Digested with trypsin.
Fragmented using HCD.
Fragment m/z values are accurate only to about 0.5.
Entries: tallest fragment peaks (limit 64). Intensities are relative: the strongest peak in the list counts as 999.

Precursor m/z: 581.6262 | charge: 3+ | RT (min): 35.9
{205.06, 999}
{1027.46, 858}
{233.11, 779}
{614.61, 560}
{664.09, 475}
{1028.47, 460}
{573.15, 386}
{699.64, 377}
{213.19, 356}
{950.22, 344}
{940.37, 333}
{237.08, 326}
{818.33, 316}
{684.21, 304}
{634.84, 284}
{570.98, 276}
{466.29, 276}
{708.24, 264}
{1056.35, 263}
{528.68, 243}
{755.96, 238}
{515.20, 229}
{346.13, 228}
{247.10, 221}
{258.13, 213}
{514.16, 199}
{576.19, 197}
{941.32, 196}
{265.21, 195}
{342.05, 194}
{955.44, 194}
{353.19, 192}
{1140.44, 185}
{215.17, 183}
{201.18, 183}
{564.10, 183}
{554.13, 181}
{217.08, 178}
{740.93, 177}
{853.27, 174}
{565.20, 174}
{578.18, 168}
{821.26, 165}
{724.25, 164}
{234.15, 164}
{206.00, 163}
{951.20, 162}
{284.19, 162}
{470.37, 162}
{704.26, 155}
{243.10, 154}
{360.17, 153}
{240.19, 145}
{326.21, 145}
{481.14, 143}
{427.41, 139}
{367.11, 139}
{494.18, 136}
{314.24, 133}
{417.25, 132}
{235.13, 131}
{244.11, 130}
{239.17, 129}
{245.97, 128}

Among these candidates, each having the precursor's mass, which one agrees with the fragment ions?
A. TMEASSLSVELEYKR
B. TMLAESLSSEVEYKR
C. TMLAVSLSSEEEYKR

Choose C, TMLAVSLSSEEEYKR. Matches among the b and y ions: 5 for A, 8 for B and 18 for C.

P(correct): 0.99
Matched peaks:
  466.29 y3
  724.25 y5
  853.27 y6
  427.41 y6^2
  940.37 y7
  1027.46 y8
  514.16 y8^2
  1140.44 y9
  570.98 y9^2
  614.61 y10^2
  664.09 y11^2
  699.64 y12^2
  755.96 y13^2
  821.26 y14^2
  233.11 b2
  346.13 b3
  417.25 b4
  215.17 b2-H2O
  205.06 a2
  941.32 y7 M+1
  1028.47 y8 M+1